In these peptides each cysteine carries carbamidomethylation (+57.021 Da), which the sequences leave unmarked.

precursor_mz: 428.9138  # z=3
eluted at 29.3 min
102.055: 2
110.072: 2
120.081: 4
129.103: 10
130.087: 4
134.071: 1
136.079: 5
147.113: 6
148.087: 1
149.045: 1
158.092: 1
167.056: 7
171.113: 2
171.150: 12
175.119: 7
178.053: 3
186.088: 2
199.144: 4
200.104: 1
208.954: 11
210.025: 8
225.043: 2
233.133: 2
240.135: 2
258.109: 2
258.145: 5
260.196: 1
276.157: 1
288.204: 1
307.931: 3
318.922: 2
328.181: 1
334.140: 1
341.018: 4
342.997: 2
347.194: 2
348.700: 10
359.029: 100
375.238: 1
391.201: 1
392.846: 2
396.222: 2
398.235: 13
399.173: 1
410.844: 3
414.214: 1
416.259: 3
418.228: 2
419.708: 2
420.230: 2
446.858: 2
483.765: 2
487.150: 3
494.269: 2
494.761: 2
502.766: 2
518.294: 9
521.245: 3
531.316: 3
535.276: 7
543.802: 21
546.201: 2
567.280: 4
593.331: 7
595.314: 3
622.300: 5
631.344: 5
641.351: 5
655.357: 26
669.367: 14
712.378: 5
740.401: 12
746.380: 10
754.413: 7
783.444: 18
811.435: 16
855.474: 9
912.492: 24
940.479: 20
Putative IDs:
1. VVVGIRNEAAEK (99%)
Modified residues: none; Elemental formula: C55H97N17O18; Mass error: -0.1 ppm; Bonds covered: 7 of 11; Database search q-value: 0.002; Protein: Translocon-associated protein subunit alpha (CHLRE_17g741000v5, A8JE83); Organism: Chlamydomonas reinhardtii; Observed mass: 1283.720 Da; Order not shown by the fragments: G4-E8
What each peak is: 147.113 (y1), 276.157 (y2), 347.194 (y3), 418.228 (y4), 494.269 (y9++), 543.802 (y10++), 593.331 (y11++), 199.144 (b2), 129.103 (y1-H2O), 130.087 (y1-NH3), 258.145 (y2-H2O), 912.492 (y8-H2O), 171.150 (a2), 102.055 (E immonium)

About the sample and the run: Organism: Chlamydomonas reinhardtii. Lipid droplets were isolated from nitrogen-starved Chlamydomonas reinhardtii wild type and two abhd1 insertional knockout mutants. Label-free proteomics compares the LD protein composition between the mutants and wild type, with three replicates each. Sample conditions: material: isolated lipid droplets; treatment: nitrogen starvation; genotype: abhd1-2 knockout. The proteins were cleaved with trypsin. Instrument: Q Exactive HF.